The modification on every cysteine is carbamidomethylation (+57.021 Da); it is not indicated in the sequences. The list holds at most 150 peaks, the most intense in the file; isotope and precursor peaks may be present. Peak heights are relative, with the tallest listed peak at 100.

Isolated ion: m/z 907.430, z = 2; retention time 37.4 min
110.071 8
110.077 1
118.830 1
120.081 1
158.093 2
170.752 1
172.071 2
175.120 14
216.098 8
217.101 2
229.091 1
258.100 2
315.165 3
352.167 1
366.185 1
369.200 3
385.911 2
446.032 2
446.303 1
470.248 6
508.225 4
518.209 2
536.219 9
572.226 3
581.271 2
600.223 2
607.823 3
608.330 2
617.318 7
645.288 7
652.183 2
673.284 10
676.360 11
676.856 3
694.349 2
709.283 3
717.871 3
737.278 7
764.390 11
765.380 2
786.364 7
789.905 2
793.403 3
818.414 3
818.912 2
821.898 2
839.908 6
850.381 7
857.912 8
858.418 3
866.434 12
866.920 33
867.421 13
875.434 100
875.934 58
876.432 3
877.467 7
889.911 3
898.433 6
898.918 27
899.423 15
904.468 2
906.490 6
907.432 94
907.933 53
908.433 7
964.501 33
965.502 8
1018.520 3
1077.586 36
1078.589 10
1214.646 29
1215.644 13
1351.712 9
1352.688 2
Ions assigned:
  110.071 Imm-H
  120.081 Imm-F
  158.093 y1-17
  172.071 b2
  175.120 y1
  229.091 b3
  352.167 y3-17
  369.200 y3
  470.248 y4
  536.219 b6-64
  572.226 a6
  600.223 b6
  607.823 y10^2+
  608.330 y10^2+ 13C
  617.318 y5
  673.284 b7-64
  676.360 y11^2+
  676.856 y11^2+ 13C
  709.283 a7
  737.278 b7
  764.390 y6
  786.364 b8-64
  789.905 y14-64^2+
  793.403 y13^2+
  821.898 y14^2+
  875.434 p-64^2+
  875.934 p-64^2+ 13C
  876.432 p-64^2+ 13C2
  877.467 y7
  898.433 p-18^2+
  898.918 p-17^2+
  899.423 p-17^2+ 13C
  907.432 p^2+
  907.933 p^2+ 13C
  908.433 p^2+ 13C2
  964.501 y8
  965.502 y8 13C
  1077.586 y9
  1078.589 y9 13C
  1214.646 y10
  1215.644 y10 13C
  1351.712 y11
Rank 1: NGGSM[Oxidation]HHLSLFFTGHR (confidence 99%)
Calculated mass: 1812.8478 Da
Matched intensity: 81%
Source protein: Regulator of G-protein signaling 3 (RGS3, P49796)
Organism: Homo sapiens

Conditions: Source species: Homo sapiens. Digest: trypsin. Tandem mass spectra were obtained by HCD.